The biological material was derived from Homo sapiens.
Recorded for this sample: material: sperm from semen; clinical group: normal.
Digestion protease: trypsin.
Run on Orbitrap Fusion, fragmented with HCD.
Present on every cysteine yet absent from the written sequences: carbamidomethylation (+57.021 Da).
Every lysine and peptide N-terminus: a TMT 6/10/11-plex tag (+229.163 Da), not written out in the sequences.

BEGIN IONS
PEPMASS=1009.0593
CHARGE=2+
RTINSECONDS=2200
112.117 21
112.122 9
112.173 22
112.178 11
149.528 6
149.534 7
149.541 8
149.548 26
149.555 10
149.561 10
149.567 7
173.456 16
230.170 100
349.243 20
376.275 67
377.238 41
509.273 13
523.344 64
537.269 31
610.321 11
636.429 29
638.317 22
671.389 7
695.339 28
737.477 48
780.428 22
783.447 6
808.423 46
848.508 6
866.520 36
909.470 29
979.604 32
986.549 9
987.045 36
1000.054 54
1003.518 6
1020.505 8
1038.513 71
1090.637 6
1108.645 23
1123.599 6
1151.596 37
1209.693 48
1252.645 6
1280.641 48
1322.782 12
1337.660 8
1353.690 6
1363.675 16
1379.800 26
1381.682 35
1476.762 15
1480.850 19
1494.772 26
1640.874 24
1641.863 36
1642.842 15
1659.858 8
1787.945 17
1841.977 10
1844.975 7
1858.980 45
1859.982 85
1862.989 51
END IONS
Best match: FCTGLTQ(deam)IETLFK (prob. 0.99)
Mods: deamidation on Q7
Precursor mass error: +1.6 ppm
Matched intensity: 72%
From protein: Creatine kinase B-type (CKB, P12277)
Location: 253-265
Taxon: Homo sapiens
Peaks accounted for:
tag ion 230.170
a1 349.243
y1 376.275
b1 377.238
a2 509.273
y2 523.344
b2 537.269
a3 610.321
y3 636.429
b3 638.317
b4 695.339
y4 737.477
a5 780.428
b5 808.423
y5-H2O 848.508
y5 866.520
b6 909.470
y6 979.604
precursor-H2O++ 1000.054
b7-H2O 1020.505
b7 1038.513
y7-H2O 1090.637
y7 1108.645
a8 1123.599
b8 1151.596
y8 1209.693
a9 1252.645
b9 1280.641
y9 1322.782
a10 1353.690
b10-H2O 1363.675
y10 1379.800
b10 1381.682
b11-H2O 1476.762
y11 1480.850
b11 1494.772
y12 1640.874
y12 isotope 1641.863